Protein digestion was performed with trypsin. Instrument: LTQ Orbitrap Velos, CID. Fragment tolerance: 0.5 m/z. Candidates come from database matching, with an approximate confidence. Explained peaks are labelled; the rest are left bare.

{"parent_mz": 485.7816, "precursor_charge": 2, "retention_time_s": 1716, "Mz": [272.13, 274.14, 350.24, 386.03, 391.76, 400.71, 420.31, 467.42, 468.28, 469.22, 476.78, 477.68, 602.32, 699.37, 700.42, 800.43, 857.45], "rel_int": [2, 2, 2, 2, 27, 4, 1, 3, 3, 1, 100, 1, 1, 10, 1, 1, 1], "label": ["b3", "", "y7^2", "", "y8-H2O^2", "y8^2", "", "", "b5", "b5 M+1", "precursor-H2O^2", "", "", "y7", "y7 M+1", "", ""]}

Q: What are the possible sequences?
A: IGTPVVEGAK
Probability: 0.99

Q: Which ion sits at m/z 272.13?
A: Ion: b3. m/z: 272.13. Corresponds to the first 3 residues (IGT), charge 1+.

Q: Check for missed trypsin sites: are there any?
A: There are none.